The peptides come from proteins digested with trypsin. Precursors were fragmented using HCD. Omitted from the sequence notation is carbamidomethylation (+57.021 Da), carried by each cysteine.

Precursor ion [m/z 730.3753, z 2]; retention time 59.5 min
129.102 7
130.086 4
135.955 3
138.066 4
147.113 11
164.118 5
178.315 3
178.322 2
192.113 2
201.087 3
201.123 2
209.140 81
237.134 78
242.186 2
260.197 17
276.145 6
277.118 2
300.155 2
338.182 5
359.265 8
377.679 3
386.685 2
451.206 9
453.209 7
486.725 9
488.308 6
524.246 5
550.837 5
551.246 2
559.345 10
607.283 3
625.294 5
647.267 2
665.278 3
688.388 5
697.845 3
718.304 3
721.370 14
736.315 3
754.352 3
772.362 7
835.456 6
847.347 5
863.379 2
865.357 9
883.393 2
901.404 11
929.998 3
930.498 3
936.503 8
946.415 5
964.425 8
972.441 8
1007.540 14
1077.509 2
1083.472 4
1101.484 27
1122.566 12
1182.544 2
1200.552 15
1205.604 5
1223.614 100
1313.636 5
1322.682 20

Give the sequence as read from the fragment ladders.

From precursor m/z 730.3753 and charge 2+, the neutral mass comes to 1458.736 Da.

y series from the C-terminal end, starting value H2O + H+ (19.018):
y1 147.113: +128.095 = K
y2 260.197: +113.084 = L/I
y3 359.265: +99.068 = V
y4 488.308: +129.043 = E
y5 559.345: +71.037 = A
y6 688.388: +129.043 = E
y7 835.456: +147.068 = F
y8 936.503: +101.047 = T
y9 1007.540: +71.037 = A
y10 1122.566: +115.026 = D
y11 1223.614: +101.048 = T
y12 1322.682: +99.068 = V
Final y -> MH+: 137.06 = H

The b-ion series, read from the N-terminus, with a start of 1.007 (one proton):
b2 237.134: +236.127 = a gap that fits H + V (order open)
b3 338.182: +101.048 = T
b4 453.209: +115.027 = D
b5 524.246: +71.037 = A
b6 625.294: +101.048 = T
b7 772.362: +147.068 = F
b8 901.404: +129.042 = E
b9 972.441: +71.037 = A
b10 1101.484: +129.043 = E
b11 1200.552: +99.068 = V
b12 1313.636: +113.084 = L/I
The gap from the last b ion to the whole peptide (MH+, less water) is 128.10, which corresponds to K

Assigned peptide HVTDATFEAEVLK, theoretical mass 1458.735 Da. The steps do not tell L from I, so the letters chosen there are not shown by the ladders.

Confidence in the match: secure, 99%
Peak labels:
147.11	y1+
260.20	y2+
359.27	y3+
488.31	y4+
559.35	y5+
688.39	y6+
835.46	y7+
936.50	y8+
1007.54	y9+
1122.57	y10+
1223.61	y11+
1322.68	y12+
237.13	b2+
338.18	b3+
453.21	b4+
524.25	b5+
625.29	b6+
772.36	b7+
386.69	b7++
901.40	b8+
451.21	b8++
972.44	b9+
486.73	b9++
1101.48	b10+
551.25	b10++
1200.55	b11+
1313.64	b12+
129.10	y1-H2O+
130.09	y1-NH3+
242.19	y2-H2O+
1205.60	y11-H2O+
607.28	b6-H2O+
754.35	b7-H2O+
377.68	b7-H2O++
883.39	b8-H2O+
1083.47	b10-H2O+
1182.54	b11-H2O+
209.14	a2+
721.37	p-H2O++
201.09	int EA
201.12	int VT
277.12	int FE
300.16	int AEV